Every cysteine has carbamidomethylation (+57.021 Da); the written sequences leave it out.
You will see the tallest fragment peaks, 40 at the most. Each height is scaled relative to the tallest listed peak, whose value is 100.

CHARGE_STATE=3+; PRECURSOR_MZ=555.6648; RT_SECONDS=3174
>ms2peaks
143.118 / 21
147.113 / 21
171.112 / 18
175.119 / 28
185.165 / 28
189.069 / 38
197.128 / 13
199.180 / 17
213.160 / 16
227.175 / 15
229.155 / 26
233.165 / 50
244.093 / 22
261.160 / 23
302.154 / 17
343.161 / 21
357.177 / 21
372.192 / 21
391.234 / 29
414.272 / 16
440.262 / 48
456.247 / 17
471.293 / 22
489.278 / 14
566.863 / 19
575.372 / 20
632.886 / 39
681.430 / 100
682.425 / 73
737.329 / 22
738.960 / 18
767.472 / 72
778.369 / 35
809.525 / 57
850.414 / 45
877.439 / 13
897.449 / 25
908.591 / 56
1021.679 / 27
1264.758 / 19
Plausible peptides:
* MGLVDQLVKPLGPGLK [0.99]
Mods: none | Precursor error: +1.8 ppm | Bonds covered: 12 of 15 | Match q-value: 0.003 | Order not shown by the fragments: P10-L11, P13-L15
Peak labels: int. GL-28 at 143.118 | y1 at 147.113 | int. GL at 171.112 | int. LV-28 at 185.165 | b2 at 189.069 | int. LV at 213.160 | int. DQ at 244.093 | b3 at 302.154 | int. VDQ at 343.161 | int. DQL at 357.177 | y4 at 414.272 | int. LVDQ at 456.247 | y5 at 471.293 | y11-17^2 at 566.863 | y11^2 at 575.372 | y12^2 at 632.886 | y7 at 681.430 | y13^2 at 682.425 | y14^2 at 738.960 | y15^2 at 767.472 | y8 at 809.525 | y9 at 908.591 | y10 at 1021.679 | y12 at 1264.758

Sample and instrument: The sample: organism: Dichocoenia stokesii; material: coral nubbin (tissue with skeleton). Protease for the digest: trypsin. Note that the instrument was Orbitrap Fusion Lumos.